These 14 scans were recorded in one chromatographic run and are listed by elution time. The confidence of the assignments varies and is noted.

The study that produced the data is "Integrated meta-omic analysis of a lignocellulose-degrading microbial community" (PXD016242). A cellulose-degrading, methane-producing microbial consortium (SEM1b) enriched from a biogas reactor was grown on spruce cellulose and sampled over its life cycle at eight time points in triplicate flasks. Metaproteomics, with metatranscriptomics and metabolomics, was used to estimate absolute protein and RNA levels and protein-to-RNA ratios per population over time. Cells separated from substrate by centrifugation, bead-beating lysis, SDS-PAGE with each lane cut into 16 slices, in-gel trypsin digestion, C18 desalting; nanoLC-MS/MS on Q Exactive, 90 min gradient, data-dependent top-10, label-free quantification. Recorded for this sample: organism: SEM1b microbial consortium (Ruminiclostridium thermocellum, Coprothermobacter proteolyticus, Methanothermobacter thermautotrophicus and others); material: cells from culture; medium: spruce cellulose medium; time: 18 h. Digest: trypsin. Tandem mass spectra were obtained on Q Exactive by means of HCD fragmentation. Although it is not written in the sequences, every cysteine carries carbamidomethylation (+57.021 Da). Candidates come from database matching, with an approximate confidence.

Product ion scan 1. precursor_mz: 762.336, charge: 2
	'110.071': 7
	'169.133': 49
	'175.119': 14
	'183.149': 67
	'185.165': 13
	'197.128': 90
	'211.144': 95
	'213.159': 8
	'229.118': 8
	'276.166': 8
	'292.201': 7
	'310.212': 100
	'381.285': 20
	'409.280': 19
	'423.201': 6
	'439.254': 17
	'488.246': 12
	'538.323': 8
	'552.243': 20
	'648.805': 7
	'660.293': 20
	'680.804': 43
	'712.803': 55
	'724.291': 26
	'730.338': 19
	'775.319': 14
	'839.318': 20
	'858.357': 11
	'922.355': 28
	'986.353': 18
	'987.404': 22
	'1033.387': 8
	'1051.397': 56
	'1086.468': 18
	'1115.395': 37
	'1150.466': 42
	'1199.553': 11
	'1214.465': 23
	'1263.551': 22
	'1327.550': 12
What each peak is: y1 = 175.119 | y2 = 276.166 | y3 = 423.201 | y4 = 552.243 | y6 = 724.291 | y7 = 839.318 | y8 = 986.353 | y9 = 1115.395 | y10 = 1214.465 | y11 = 1327.550 | y12 2+ = 712.803 | b2 = 197.128 | b3 = 310.212 | b4 = 409.280 | b5 = 538.323 | y4-CH4SO = 488.246 | y6-CH4SO = 660.293 | y7-CH4SO = 775.319 | y8-CH4SO = 922.355 | y9-CH4SO = 1051.397 | y10-CH4SO = 1150.466 | y11-CH4SO = 1263.551 | y12-CH4SO 2+ = 680.804 | b3-H2O = 292.201 | a2 = 169.133 | a4 = 381.285 | prec-CH4SO 2+ = 730.338 | internal-PL-CO = 183.149 | internal-LV-CO = 185.165 | internal-PL = 211.144 | internal-LV = 213.159 | internal-VE = 229.118 | internal-PLVE = 439.254
Putative peptide: VPLVEM[Oxidation]DGDEM[Oxidation]TR, probability 99%
Elemental formula: C61H102N16O25S2; Theoretical neutral mass: 1522.6643 Da; Cleavages seen: 11 of 12; Species: Acetivibrio thermocellus; Observed mass: 1522.657 Da; Order not fixed by the main ion series: G8-D9

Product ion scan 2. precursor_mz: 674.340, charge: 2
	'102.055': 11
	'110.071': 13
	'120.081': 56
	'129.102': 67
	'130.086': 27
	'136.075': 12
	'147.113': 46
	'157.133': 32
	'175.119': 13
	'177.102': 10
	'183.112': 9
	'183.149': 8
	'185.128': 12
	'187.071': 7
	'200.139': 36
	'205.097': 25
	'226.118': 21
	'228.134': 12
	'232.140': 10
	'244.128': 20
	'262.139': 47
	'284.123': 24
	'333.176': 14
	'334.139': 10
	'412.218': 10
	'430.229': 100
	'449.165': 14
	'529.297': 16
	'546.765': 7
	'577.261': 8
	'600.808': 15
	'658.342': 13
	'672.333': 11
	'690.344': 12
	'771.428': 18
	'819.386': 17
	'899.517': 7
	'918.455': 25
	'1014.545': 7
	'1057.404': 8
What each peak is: y1 = 147.113 | y2 = 262.139 | y3 = 333.176 | y4 = 430.229 | y5 = 529.297 | y6 = 658.342 | y7 = 771.428 | y8 = 899.517 | y9 = 1014.545 | y11 2+ = 600.808 | b2 = 205.097 | b3 = 334.139 | b4 = 449.165 | b5 = 577.261 | b6 = 690.344 | b7 = 819.386 | b8 = 918.455 | y1-H2O = 129.102 | y1-NH3 = 130.086 | y2-H2O = 244.128 | y4-H2O = 412.218 | b6-H2O = 672.333 | a2 = 177.102 | internal-GE = 187.071 | internal-PAD = 284.123 | imm E = 102.055 | imm F = 120.081
Putative peptide: FGEDKLEVPADK, probability 90%
Elemental formula: C60H94N14O21; Theoretical neutral mass: 1346.6718 Da; Cleavages seen: 11 of 11; Species: Thermoclostridium stercorarium; Observed mass: 1346.665 Da; Order not fixed by the main ion series: none

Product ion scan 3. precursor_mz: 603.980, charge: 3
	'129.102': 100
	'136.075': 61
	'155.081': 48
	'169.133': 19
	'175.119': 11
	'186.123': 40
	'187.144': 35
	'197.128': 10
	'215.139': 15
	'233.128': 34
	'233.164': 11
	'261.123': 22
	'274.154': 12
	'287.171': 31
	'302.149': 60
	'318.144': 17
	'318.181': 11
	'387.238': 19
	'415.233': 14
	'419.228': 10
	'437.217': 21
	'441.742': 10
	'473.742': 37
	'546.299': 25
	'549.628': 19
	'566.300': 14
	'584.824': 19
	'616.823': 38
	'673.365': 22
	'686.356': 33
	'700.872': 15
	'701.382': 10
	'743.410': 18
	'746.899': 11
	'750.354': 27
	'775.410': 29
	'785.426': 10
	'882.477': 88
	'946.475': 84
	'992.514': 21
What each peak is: y1 = 175.119 | y6 = 546.299 | y8 = 750.354 | y10 = 946.475 | y10 2+ = 473.742 | y12 2+ = 566.300 | y13 2+ = 616.823 | y14 2+ = 673.365 | y15 2+ = 746.899 | y16 2+ = 775.410 | y17 3+ = 549.628 | b2 = 261.123 | b3 = 318.144 | y4-NH3 = 415.233 | y8-CH4SO = 686.356 | y9-CH4SO = 785.426 | y10-CH4SO = 882.477 | y10-CH4SO 2+ = 441.742 | y13-CH4SO 2+ = 584.824 | y16-CH4SO 2+ = 743.410 | a2 = 233.128 | internal-TGK = 287.171 | internal-PGF = 302.149 | internal-GFI = 318.181 | internal-GFIT = 419.228 | imm Y = 136.075
Putative peptide: YPGFITGKPVGM[Oxidation]GGSLGR, probability 99%
Elemental formula: C81H128N22O23S; Theoretical neutral mass: 1808.9243 Da; Cleavages seen: 10 of 17; Species: Thermoclostridium stercorarium; Observed mass: 1808.918 Da; Order not fixed by the main ion series: G7-K8, P9-V10, G11-M12, G13-G17

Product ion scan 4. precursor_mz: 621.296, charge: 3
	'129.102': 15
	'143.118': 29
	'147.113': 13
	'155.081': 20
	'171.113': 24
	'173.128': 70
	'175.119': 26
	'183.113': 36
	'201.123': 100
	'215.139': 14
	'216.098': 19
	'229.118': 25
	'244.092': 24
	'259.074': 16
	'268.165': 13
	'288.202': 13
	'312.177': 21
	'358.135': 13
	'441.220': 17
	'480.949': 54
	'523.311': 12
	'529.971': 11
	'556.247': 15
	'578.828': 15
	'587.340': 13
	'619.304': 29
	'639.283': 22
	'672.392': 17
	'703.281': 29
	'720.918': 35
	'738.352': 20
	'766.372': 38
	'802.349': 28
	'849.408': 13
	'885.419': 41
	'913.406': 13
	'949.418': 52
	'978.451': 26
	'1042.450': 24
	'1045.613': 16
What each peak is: y1 = 175.119 | y2 = 312.177 | y3 = 441.220 | y4 = 556.247 | y5 = 703.281 | y6 = 802.349 | y7 = 949.418 | b2 = 229.118 | y5-CH4SO = 639.283 | y6-CH4SO = 738.352 | y7-CH4SO = 885.419 | a2 = 201.123 | internal-NEN = 358.135
Putative peptide: EVLTNENIFVM[Oxidation]DEHR, probability 99%
Elemental formula: C79H124N22O28S; Theoretical neutral mass: 1860.8676 Da; Cleavages seen: 8 of 14; Species: Acetivibrio thermocellus; Observed mass: 1860.866 Da; Order not fixed by the main ion series: E1-V2, L3-I8

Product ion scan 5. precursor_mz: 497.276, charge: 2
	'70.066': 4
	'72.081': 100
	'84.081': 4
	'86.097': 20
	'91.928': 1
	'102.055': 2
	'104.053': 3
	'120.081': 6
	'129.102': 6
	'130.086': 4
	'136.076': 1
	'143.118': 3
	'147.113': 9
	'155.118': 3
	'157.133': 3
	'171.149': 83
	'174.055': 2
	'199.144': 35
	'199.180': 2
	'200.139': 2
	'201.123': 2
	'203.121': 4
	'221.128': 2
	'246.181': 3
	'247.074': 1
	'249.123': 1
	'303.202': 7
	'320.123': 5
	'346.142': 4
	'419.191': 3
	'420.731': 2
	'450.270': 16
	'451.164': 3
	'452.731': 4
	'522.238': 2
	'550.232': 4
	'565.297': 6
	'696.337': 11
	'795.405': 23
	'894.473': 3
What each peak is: y1 = 147.113 | y2 = 246.181 | y3 = 303.202 | y4 = 450.270 | y5 = 565.297 | y6 = 696.337 | y7 = 795.405 | y8 = 894.473 | b2 = 199.144 | y1-H2O = 129.102 | y1-NH3 = 130.086 | a2 = 171.149 | internal-MD = 247.074 | internal-DFG = 320.123 | internal-VMD = 346.142 | internal-DFGV = 419.191 | internal-MDFG = 451.164 | imm V = 72.081 | imm K-NH3 = 84.081 | imm M = 104.053 | imm F = 120.081
Putative peptide: VVVMDFGVK, probability 99%
Elemental formula: C46H76N10O12S; Theoretical neutral mass: 992.5365 Da; Cleavages seen: 8 of 8; Species: Acetivibrio thermocellus; Observed mass: 992.537 Da; Order not fixed by the main ion series: none

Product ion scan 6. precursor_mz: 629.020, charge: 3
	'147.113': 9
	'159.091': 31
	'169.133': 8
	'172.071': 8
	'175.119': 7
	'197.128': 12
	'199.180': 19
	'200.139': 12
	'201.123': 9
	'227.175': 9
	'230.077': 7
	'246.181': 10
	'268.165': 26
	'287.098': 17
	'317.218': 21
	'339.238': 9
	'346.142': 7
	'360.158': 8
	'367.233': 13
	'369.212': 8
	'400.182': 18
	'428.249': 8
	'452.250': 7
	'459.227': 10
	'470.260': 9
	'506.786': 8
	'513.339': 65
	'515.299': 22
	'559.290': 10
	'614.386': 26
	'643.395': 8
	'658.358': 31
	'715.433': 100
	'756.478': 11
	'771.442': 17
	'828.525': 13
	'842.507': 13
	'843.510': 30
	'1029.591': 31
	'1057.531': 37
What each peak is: y1 = 147.113 | y2 = 246.181 | y3 = 317.218 | y5 = 513.339 | y6 = 614.386 | y7 = 715.433 | y8 = 828.525 | b2 = 200.139 | b4 = 428.249 | b5 = 559.290 | b6 = 658.358 | b7 = 771.442 | b10 = 1057.531 | internal-PV-CO = 169.133 | internal-GN = 172.071 | internal-PV = 197.128 | internal-ND = 230.077 | internal-PVA = 268.165 | internal-GND = 287.098 | internal-DMV = 346.142 | internal-LDM = 360.158 | internal-PVAV = 367.233 | internal-TPVA = 369.212 | internal-LGND = 400.182 | internal-LDMV = 459.227
Putative peptide: AKLDMVLGNDITTPVAVK, probability 99%
Elemental formula: C83H145N21O26S; Theoretical neutral mass: 1884.0390 Da; Cleavages seen: 12 of 17; Species: Acetivibrio thermocellus; Observed mass: 1884.038 Da; Order not fixed by the main ion series: A1-K2, L3-D4, G8-D10, P14-V15

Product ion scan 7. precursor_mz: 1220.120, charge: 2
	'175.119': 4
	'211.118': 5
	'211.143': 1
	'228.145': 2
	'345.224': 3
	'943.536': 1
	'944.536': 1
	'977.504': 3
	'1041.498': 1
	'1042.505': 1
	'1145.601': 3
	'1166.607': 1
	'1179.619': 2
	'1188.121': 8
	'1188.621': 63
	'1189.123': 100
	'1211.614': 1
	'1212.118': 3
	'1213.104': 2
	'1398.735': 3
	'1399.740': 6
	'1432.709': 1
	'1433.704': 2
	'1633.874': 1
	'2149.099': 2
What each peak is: y1 = 175.119 | y3 = 345.224 | y9 = 1041.498 | b2 = 228.145 | b9 = 943.536 | b14 = 1398.735 | y9-CH4SO = 977.504 | y14-CH4SO = 1432.709 | b2-NH3 = 211.118 | prec-CH4SO 2+ = 1188.121 | prec-NH3 2+ = 1211.614 | b9 13C = 944.536 | y9 13C = 1042.505 | prec-NH3 2+ 13C = 1212.118
Putative peptide: ARPLLFSSAPTAADVYASM[Oxidation]EAVR, probability 60%
Observed mass: 2438.225 Da

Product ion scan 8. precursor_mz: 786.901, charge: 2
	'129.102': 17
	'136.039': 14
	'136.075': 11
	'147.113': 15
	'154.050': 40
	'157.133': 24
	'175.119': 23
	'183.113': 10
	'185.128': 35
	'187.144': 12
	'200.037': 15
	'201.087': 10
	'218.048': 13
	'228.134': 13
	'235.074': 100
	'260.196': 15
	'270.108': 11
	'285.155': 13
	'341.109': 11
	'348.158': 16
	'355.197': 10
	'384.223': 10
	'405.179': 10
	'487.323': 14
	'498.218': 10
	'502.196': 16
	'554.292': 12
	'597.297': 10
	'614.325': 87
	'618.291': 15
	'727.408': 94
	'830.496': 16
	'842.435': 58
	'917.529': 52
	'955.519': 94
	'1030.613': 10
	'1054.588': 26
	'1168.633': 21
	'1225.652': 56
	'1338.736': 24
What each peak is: y1 = 175.119 | y5 = 614.325 | y6 = 727.408 | y7 = 842.435 | y8 = 955.519 | y9 = 1054.588 | y10 = 1168.633 | y11 = 1225.652 | y12 = 1338.736 | b2 = 235.074 | b3 = 348.158 | b4 = 405.179 | b6 = 618.291 | y5-NH3 = 597.297 | b5-NH3 = 502.196 | b6-CH4SO = 554.292 | internal-IGN = 285.155 | internal-IGNV = 384.223
Putative peptide: SM[Oxidation]IGNVLDLPVNER, probability 90%
Elemental formula: C66H113N19O23S; Theoretical neutral mass: 1571.7977 Da; Cleavages seen: 9 of 13; Species: Acetivibrio thermocellus; Observed mass: 1571.787 Da; Order not fixed by the main ion series: S1-M2, P10-E13

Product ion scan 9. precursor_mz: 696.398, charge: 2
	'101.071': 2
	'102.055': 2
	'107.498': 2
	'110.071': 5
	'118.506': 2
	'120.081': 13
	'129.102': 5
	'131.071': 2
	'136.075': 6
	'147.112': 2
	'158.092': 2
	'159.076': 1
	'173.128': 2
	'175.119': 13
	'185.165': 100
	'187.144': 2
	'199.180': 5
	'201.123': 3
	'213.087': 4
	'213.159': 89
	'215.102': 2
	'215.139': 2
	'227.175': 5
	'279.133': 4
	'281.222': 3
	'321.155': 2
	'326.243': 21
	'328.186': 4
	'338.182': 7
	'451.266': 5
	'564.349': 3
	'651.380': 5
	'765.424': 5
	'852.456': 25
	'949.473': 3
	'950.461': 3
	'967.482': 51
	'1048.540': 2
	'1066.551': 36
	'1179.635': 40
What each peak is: y1 = 175.119 | y2 = 338.182 | y3 = 451.266 | y4 = 564.349 | y5 = 651.380 | y6 = 765.424 | y7 = 852.456 | y8 = 967.482 | y9 = 1066.551 | y10 = 1179.635 | b2 = 213.159 | b3 = 326.243 | y1-NH3 = 158.092 | y2-NH3 = 321.155 | y8-H2O = 949.473 | y8-NH3 = 950.461 | y9-H2O = 1048.540 | a2 = 185.165 | internal-SL-CO = 173.128 | internal-IL-CO = 199.180 | internal-SL = 201.123 | internal-VD = 215.102 | internal-IL = 227.175 | internal-LVD = 328.186 | imm Y = 136.075
Putative peptide: VILVDSNSLLYR, probability 99%
Elemental formula: C63H106N16O19; Theoretical neutral mass: 1390.7820 Da; Cleavages seen: 10 of 11; Species: Coprothermobacter proteolyticus; Observed mass: 1390.781 Da; Order not fixed by the main ion series: V1-I2

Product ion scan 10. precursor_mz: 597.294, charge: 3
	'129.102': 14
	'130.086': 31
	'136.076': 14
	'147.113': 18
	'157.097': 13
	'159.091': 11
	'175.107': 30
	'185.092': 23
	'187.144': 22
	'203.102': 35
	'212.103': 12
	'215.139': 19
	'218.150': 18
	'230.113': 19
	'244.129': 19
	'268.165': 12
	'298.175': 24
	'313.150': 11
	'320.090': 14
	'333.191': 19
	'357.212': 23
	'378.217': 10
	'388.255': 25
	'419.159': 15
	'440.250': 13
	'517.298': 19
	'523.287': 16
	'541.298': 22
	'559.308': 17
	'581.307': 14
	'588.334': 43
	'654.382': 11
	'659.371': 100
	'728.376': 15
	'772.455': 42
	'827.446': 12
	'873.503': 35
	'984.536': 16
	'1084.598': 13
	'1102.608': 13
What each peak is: y1 = 147.113 | y2 = 333.191 | y4 = 581.307 | y5 = 728.376 | y6 = 827.446 | b4 = 419.159 | y1-H2O = 129.102 | y1-NH3 = 130.086 | a3 = 244.129 | imm W = 159.091
Putative peptide: VDGM[Oxidation]VIGGAM[Oxidation]VFTFWK, probability 90%
Elemental formula: C83H124N18O22S2; Theoretical neutral mass: 1788.8579 Da; Cleavages seen: 6 of 15; Species: Coprothermobacter proteolyticus; Observed mass: 1788.860 Da; Order not fixed by the main ion series: V1-M4, V5-M10, T13-F14

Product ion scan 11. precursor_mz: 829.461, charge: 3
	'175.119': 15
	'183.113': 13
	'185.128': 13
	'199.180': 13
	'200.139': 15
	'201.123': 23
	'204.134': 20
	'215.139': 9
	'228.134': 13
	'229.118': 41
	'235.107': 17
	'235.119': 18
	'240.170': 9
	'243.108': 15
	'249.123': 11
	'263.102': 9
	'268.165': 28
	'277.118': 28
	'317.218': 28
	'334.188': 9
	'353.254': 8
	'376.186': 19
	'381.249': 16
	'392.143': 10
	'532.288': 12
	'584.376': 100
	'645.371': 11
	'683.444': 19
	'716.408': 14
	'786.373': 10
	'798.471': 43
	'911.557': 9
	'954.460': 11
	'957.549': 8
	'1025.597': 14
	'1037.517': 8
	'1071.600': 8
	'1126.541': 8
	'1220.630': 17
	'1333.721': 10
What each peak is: y2 = 204.134 | y3 = 317.218 | y6 = 584.376 | y7 = 683.444 | y8 = 798.471 | y9 = 911.557 | y10 = 1025.597 | b2 = 229.118 | b3 = 376.186 | b11 = 1220.630 | b12 = 1333.721 | a2 = 201.123 | internal-LA = 185.128 | internal-NI-CO = 200.139 | internal-NI = 228.134 | internal-DF-CO = 235.107 | internal-PH = 235.119 | internal-QN = 243.108 | internal-FE-CO = 249.123 | internal-DF = 263.102 | internal-PGI = 268.165 | internal-FE = 277.118 | internal-PHV = 334.188 | internal-PGII = 381.249 | internal-DFE = 392.143 | internal-PTPHV = 532.288 | internal-PTPHVL = 645.371
Putative peptide: LDFEPTPHVLALQNIDVPGIIGK, probability 99%
Elemental formula: C115H184N28O33; Theoretical neutral mass: 2485.3581 Da; Cleavages seen: 11 of 22; Species: Thermoclostridium stercorarium; Observed mass: 2485.361 Da; Order not fixed by the main ion series: L1-D2, E4-A11, P18-I20, G22-K23

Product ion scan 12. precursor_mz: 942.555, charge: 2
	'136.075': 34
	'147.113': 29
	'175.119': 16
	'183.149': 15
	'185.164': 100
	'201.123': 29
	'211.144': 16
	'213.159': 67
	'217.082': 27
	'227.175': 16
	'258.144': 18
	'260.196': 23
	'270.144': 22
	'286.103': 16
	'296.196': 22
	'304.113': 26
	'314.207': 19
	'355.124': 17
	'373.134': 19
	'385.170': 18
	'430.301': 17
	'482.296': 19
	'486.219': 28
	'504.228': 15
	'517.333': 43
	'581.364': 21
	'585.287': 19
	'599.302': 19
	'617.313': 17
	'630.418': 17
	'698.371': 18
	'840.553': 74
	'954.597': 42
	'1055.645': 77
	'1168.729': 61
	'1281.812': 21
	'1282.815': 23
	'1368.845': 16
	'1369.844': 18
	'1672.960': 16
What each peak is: y1 = 147.113 | y2 = 260.196 | y4 = 430.301 | y5 = 517.333 | y6 = 630.418 | y8 = 840.553 | y9 = 954.597 | y10 = 1055.645 | y11 = 1168.729 | y12 = 1281.812 | y13 = 1368.845 | b2 = 213.159 | b3 = 314.207 | b3-H2O = 296.196 | b6-H2O = 585.287 | b7-H2O = 698.371 | a2 = 185.164 | internal-PL-CO = 183.149 | internal-VT = 201.123 | internal-PL = 211.144 | internal-TD = 217.082 | internal-LL = 227.175 | internal-SAV = 258.144 | internal-TDS-H2O = 286.103 | internal-TDS = 304.113 | internal-PLLSA = 482.296 | internal-PLLSAV = 581.364 | y12 13C = 1282.815 | y13 13C = 1369.844
Putative peptide: LVTDSSLLTNPLLSAVIK, probability 99%
Elemental formula: C85H150N20O27; Theoretical neutral mass: 1883.0979 Da; Cleavages seen: 13 of 17; Species: Acetivibrio thermocellus; Observed mass: 1883.095 Da; Order not fixed by the main ion series: L1-V2, D4-S5, P11-L12, A15-V16

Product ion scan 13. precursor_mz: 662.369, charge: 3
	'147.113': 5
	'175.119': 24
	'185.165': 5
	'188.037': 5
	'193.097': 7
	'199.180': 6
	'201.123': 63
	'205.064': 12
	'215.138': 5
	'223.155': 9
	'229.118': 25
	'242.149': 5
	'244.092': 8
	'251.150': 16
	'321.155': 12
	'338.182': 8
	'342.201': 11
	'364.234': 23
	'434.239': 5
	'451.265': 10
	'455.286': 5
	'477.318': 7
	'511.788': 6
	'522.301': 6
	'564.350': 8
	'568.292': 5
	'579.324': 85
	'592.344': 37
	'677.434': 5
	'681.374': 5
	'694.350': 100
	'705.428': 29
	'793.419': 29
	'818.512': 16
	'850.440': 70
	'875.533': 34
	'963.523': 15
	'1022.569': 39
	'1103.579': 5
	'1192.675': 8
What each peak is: y1 = 175.119 | y2 = 338.182 | y3 = 451.265 | y4 = 522.301 | y5 = 579.324 | y6 = 694.350 | y7 = 793.419 | y8 = 850.440 | y9 = 963.523 | b2 = 229.118 | b3 = 342.201 | b4 = 455.286 | b5 = 592.344 | b6 = 705.428 | b7 = 818.512 | b8 = 875.533 | b9 = 1022.569 | b9 2+ = 511.788 | b11 = 1192.675 | y2-NH3 = 321.155 | y3-NH3 = 434.239 | y11-CH4SO = 1103.579 | a2 = 201.123 | a5 = 564.350 | a6 = 677.434 | internal-GM[Oxidation] = 205.064 | internal-LH-CO = 223.155 | internal-GAL = 242.149 | internal-DGA = 244.092 | internal-LH = 251.150 | internal-ILH = 364.234 | internal-IILH = 477.318
Putative peptide: DIILHIIGM[Oxidation]IGVDGALYR, probability 99%
Elemental formula: C90H149N23O25S; Theoretical neutral mass: 1984.0816 Da; Cleavages seen: 16 of 17; Species: Acetivibrio thermocellus; Observed mass: 1984.085 Da; Order not fixed by the main ion series: D1-I2

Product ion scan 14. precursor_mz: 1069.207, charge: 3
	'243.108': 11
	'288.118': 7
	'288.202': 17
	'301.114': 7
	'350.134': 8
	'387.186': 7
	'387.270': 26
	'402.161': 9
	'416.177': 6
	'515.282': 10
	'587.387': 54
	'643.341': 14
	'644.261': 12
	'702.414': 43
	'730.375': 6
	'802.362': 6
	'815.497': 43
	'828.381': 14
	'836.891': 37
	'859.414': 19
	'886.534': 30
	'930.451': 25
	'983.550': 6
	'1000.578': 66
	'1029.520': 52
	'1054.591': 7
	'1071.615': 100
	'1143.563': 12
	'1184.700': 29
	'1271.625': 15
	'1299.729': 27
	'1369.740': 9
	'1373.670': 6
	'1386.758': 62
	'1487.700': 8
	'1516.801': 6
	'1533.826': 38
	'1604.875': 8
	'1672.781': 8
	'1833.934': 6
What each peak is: y2 = 288.202 | y3 = 387.270 | y5 = 587.387 | y6 = 702.414 | y7 = 815.497 | y8 = 886.534 | y9 = 1000.578 | y10 = 1071.615 | y11 = 1184.700 | y12 = 1299.729 | y13 = 1386.758 | y14 = 1533.826 | y15 = 1604.875 | y17 = 1833.934 | b5 = 515.282 | b6 = 643.341 | b7 = 730.375 | b8 = 859.414 | b9 = 930.451 | b10 = 1029.520 | b11 = 1143.563 | b12 = 1271.625 | b14 = 1487.700 | b16 = 1672.781 | b16 2+ = 836.891 | y9-NH3 = 983.550 | y10-NH3 = 1054.591 | y13-NH3 = 1369.740 | y14-NH3 = 1516.801 | b16-NH3 2+ = 828.381 | internal-NQ = 243.108 | internal-SAE = 288.118 | internal-DNA = 301.114 | internal-FSD = 350.134 | internal-VSAE = 387.186 | internal-TDNA = 402.161 | internal-SAEQ = 416.177
Putative peptide: KVSAEQSEAVNQTDNAFSDIANAIDSIVLR, probability 99%
Elemental formula: C135H221N39O51; Theoretical neutral mass: 3204.5899 Da; Cleavages seen: 23 of 29; Species: Acetivibrio thermocellus; Observed mass: 3204.599 Da; Order not fixed by the main ion series: K1-E5, S26-I27, L29-R30